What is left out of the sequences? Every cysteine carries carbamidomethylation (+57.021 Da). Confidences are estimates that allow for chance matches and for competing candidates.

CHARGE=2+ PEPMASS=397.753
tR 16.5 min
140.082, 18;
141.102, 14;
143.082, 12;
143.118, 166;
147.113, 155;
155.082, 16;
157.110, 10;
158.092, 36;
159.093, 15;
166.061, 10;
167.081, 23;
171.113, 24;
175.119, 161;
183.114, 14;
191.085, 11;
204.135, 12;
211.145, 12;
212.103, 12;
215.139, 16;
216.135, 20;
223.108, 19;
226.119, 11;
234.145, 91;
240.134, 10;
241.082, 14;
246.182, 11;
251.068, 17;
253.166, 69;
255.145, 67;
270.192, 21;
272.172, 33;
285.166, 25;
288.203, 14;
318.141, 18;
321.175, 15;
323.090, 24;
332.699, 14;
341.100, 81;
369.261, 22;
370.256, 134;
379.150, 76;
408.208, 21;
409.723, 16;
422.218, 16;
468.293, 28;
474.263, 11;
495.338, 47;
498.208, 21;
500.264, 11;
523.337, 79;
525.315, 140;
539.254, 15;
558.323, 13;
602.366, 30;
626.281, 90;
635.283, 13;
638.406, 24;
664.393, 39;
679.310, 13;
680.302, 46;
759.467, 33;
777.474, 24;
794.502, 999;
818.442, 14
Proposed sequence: LRGPVPR, probability 0.95
Chemical formula: C35H63N13O8; Share of listed intensity explained: 53%; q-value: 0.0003; Source protein: Inter-alpha-trypsin inhibitor heavy chain H5 (ITIH5, Q86UX2); Protein positions: 623-629; Species: Homo sapiens; Order not fixed by the main ion series: L1-R2, P4-V5
Ion assignments: {"y1-H2O": 157.110, "y1-NH3": 158.092, "y1": 175.119, "b2-NH3": 253.166, "y2-NH3": 255.145, "b2": 270.192, "y2": 272.172, "y6-NH3^2+": 332.699, "y4": 468.293, "a5": 495.338, "b5": 523.337, "y5": 525.315, "y6-NH3": 664.393, "precursor": 794.502}

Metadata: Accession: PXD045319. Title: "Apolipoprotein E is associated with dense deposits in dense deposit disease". Organism of origin: Homo sapiens. Sample details: material: laser-microdissected glomeruli (FFPE kidney biopsy); clinical group: C3 glomerulonephritis. Digestion enzyme: trypsin.